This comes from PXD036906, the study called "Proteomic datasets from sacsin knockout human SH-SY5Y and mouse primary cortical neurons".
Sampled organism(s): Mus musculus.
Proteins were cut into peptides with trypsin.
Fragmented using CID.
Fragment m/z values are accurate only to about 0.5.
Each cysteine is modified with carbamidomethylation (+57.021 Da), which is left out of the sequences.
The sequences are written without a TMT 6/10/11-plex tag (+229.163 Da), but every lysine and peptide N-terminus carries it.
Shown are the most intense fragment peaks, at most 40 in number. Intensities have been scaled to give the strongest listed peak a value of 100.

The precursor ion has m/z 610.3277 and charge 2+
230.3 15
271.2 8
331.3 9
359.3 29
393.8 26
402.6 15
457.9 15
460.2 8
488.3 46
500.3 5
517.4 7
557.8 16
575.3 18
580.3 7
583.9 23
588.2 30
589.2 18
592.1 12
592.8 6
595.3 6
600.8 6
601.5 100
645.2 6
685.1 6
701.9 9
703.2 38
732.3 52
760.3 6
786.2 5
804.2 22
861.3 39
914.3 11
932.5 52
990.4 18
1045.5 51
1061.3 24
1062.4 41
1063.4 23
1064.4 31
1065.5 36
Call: EESQTQIR (99%)
Mass error: +0.1 ppm | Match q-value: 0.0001 | Measured neutral mass: 1218.641 Da
Interpreted peaks:
517.4	y4
645.2	y5
732.3	y6
861.3	y7
359.3	b1
488.3	b2
575.3	b3
703.2	b4
804.2	b5
932.5	b6
1045.5	b7
271.2	y2-NH3
500.3	y4-NH3
786.2	b5-H2O
914.3	b6-H2O
331.3	a1
460.2	a2
601.5	precursor-H2O++